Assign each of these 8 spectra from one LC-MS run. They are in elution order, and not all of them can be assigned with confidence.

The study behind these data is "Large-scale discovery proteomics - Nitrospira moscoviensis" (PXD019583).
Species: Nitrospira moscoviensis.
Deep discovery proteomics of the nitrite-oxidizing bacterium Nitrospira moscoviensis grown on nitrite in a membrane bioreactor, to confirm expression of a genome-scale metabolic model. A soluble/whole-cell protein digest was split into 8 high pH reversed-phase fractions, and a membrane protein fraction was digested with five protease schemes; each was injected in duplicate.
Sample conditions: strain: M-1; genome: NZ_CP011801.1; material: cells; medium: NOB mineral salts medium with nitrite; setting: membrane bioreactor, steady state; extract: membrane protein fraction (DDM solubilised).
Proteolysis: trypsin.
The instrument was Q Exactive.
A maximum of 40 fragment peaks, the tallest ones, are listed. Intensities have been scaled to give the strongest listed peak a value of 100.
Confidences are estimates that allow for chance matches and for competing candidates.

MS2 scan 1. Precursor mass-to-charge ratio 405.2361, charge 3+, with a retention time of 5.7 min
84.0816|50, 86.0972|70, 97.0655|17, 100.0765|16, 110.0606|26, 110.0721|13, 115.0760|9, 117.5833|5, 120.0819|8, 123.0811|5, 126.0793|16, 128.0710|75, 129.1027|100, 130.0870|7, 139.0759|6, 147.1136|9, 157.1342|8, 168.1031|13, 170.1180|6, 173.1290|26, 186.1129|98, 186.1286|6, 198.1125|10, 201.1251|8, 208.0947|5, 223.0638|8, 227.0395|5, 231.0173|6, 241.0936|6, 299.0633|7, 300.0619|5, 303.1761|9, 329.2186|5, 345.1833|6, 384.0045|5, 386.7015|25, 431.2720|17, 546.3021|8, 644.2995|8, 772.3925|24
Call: IKSLPEDQRK (99%)
Mods: none | Stretches of unproven order: I1-S3, P5-E6, Q8-R9
Fragment matches: [(147.1136, "y1"), (431.2720, "y3"), (546.3021, "y4"), (772.3925, "y6"), (386.7015, "y6++"), (329.2186, "b3"), (129.1027, "y1-H2O"), (130.0870, "y1-NH3"), (84.0816, "imm K-NH3"), (86.0972, "imm L/I")]

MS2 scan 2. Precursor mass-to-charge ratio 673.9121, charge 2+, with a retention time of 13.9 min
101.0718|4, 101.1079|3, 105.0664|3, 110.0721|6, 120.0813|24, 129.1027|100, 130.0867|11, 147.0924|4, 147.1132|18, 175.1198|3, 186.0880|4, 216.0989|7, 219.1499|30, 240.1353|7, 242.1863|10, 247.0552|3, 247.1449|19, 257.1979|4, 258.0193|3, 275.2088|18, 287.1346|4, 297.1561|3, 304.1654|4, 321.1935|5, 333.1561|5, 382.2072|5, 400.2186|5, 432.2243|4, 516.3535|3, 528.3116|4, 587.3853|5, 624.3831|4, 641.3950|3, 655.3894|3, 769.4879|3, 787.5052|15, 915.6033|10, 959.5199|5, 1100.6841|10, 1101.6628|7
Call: VFGQKLSAGALKK (99%)
Mods: none | Stretches of unproven order: L6-S7, G9-A10
Fragment matches: [(147.1132, "y1"), (275.2088, "y2"), (516.3535, "y5"), (587.3853, "y6"), (787.5052, "y8"), (915.6033, "y9"), (1100.6841, "y11"), (624.3831, "y12++"), (247.1449, "b2"), (304.1654, "b3"), (432.2243, "b4"), (959.5199, "b10"), (129.1027, "y1-H2O"), (130.0867, "y1-NH3"), (257.1979, "y2-H2O"), (769.4879, "y8-H2O"), (655.3894, "b6-H2O"), (219.1499, "a2"), (186.0880, "int. GQ"), (216.0989, "int. SAG"), (242.1863, "int. KL"), (287.1346, "int. SAGA"), (333.1561, "int. FGQ"), (101.0718, "imm Q"), (101.1079, "imm K"), (120.0813, "imm F")]

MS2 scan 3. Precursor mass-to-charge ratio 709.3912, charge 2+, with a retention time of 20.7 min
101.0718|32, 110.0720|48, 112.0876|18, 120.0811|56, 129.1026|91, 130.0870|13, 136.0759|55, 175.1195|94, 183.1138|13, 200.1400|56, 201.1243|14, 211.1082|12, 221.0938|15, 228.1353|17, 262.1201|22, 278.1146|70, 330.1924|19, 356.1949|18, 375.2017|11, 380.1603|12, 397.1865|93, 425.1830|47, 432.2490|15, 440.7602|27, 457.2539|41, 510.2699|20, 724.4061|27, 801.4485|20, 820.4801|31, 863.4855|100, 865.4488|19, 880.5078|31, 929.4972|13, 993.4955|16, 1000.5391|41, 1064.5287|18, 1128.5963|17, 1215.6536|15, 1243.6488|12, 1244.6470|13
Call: YGGFIPGIRPGQR (99%)
Mods: none | Stretches of unproven order: Y1-G2, P6-R9, P10-Q12
Fragment matches: [(175.1195, "y1"), (457.2539, "y4"), (880.5078, "y8"), (440.7602, "y8++"), (221.0938, "b2"), (278.1146, "b3"), (425.1830, "b4"), (863.4855, "y8-NH3"), (432.2490, "y8-NH3++"), (397.1865, "a4"), (262.1201, "int. GGF"), (375.2017, "int. GGFI"), (101.0718, "imm Q"), (112.0876, "imm R-NH3"), (120.0811, "imm F"), (136.0759, "imm Y")]

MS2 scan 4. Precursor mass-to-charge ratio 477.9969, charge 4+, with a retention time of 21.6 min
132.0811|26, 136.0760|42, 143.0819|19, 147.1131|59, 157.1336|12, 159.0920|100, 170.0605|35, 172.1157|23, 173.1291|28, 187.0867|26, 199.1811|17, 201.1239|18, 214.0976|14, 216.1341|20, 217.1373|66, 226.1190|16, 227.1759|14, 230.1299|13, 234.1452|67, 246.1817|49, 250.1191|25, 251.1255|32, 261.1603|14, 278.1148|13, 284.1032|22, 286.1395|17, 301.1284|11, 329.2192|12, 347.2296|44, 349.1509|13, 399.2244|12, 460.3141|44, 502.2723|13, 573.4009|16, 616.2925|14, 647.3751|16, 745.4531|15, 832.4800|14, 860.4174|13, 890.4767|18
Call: AAWNYAVDKGWASKDVK (90%)
Mods: none | Stretches of unproven order: W3-K9, G10-W11, A12-D15
Fragment matches: [(147.1131, "y1"), (246.1817, "y2"), (647.3751, "y6"), (890.4767, "y8"), (143.0819, "b2"), (286.1395, "int. AVD"), (349.1509, "int. NYA"), (136.0760, "imm Y"), (159.0920, "imm W")]

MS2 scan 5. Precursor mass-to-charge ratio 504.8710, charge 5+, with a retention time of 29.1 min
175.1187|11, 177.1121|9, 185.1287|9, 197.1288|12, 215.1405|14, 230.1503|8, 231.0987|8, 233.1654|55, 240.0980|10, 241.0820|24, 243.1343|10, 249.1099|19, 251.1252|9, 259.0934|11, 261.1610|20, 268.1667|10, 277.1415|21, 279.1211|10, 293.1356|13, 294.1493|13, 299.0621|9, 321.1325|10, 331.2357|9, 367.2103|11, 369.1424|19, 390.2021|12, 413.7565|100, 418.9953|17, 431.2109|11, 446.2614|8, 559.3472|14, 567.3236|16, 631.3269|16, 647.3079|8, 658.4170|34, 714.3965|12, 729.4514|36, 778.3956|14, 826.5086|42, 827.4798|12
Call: FLEEQIEEAKKQGVLFSLHM(ox)K (90%)
Mods: oxidation on M20 | Stretches of unproven order: F1-L2, E4-Q5, I6-L15, S17-L18, M20-K21
Fragment matches: [(294.1493, "y2"), (431.2109, "y3"), (631.3269, "y5"), (778.3956, "y6"), (261.1610, "b2"), (390.2021, "b3"), (647.3079, "b5"), (230.1503, "y2-CH4SO"), (367.2103, "y3-CH4SO"), (567.3236, "y5-CH4SO"), (714.3965, "y6-CH4SO"), (827.4798, "y7-CH4SO"), (233.1654, "a2")]
Further peaks fit a co-eluting peptide: ALPAVLDALK (2+, m/z 505.82): b2 185.1287, y3 331.2357, y4 446.2614, y5 559.3472, y6 658.4170, y7 729.4514, y8 826.5086

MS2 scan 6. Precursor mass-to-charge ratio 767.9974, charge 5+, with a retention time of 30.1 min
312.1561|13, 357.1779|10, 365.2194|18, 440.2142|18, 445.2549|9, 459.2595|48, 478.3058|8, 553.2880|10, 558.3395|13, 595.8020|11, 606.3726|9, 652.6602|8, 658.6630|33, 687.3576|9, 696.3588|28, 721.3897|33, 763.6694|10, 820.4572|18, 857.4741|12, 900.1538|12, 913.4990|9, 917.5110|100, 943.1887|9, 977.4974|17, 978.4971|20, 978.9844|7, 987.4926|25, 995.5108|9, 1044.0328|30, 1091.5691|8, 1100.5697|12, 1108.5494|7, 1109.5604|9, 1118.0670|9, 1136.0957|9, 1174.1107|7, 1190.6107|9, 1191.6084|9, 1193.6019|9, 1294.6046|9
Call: FIPEADRPKQQEDKPAGPASALLADGSEPVDQIFAK (60%)
Fragment matches: [(365.2194, "y3"), (478.3058, "y4"), (721.3897, "y6"), (820.4572, "y7"), (917.5110, "y8"), (459.2595, "y8++"), (1190.6107, "y11"), (595.8020, "y11++"), (1174.1107, "b22++"), (312.1561, "int. PVD"), (357.1779, "int. DQI"), (440.2142, "int. PVDQ"), (1191.6084, "y11 M+1")]

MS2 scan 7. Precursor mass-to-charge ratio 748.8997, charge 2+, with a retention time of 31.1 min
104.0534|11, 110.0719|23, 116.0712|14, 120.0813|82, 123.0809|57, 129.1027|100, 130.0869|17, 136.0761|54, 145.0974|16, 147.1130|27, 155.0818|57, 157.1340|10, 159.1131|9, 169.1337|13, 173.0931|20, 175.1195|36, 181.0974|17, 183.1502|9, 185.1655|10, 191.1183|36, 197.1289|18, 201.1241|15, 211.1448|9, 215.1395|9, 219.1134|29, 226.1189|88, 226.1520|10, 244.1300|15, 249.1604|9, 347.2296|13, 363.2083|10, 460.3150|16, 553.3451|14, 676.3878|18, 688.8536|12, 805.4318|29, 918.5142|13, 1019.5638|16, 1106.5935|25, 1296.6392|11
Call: ATAFSTIETDLTVK (99%)
Mods: none | Stretches of unproven order: A1-T2, T9-D10, T12-V13
Fragment matches: [(147.1130, "y1"), (347.2296, "y3"), (460.3150, "y4"), (676.3878, "y6"), (805.4318, "y7"), (918.5142, "y8"), (1019.5638, "y9"), (1106.5935, "y10"), (173.0931, "b2"), (244.1300, "b3"), (129.1027, "y1-H2O"), (130.0869, "y1-NH3"), (155.0818, "b2-H2O"), (226.1189, "b3-H2O"), (145.0974, "a2"), (191.1183, "int. AF-CO"), (197.1289, "int. TI-H2O"), (201.1241, "int. TV"), (215.1395, "int. TI"), (219.1134, "int. AF"), (120.0813, "imm F")]

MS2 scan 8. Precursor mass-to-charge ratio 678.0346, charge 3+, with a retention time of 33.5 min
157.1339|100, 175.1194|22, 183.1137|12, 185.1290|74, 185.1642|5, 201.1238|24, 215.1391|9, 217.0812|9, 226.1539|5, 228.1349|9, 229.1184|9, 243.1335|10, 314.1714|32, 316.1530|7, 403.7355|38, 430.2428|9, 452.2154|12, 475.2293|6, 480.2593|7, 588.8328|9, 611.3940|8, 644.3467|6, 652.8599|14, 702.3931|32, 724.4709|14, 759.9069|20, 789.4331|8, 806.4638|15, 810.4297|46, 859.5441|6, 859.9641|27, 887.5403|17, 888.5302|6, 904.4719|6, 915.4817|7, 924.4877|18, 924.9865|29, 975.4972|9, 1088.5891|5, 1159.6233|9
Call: ALEVTDVQALADGRIFTGR (99%)
Mods: none | Stretches of unproven order: A1-L2, A9-D12, G13-I15, F16-G18
Fragment matches: [(175.1194, "y1"), (480.2593, "y4"), (806.4638, "y7"), (403.7355, "y7++"), (588.8328, "y11++"), (652.8599, "y12++"), (702.3931, "y13++"), (759.9069, "y14++"), (810.4297, "y15++"), (859.9641, "y16++"), (924.4877, "y17++"), (185.1290, "b2"), (314.1714, "b3"), (789.4331, "y7-NH3"), (904.4719, "y8-NH3"), (975.4972, "y9-NH3"), (1088.5891, "y10-NH3"), (1159.6233, "y11-NH3"), (644.3467, "y12-NH3++"), (915.4817, "y17-H2O++"), (157.1339, "a2"), (183.1137, "int. VT-H2O"), (201.1238, "int. VT"), (215.1391, "int. LE-CO"), (217.0812, "int. TD"), (228.1349, "int. VQ"), (229.1184, "int. EV"), (243.1335, "int. LE"), (316.1530, "int. VTD"), (924.9865, "y17++ M+1")]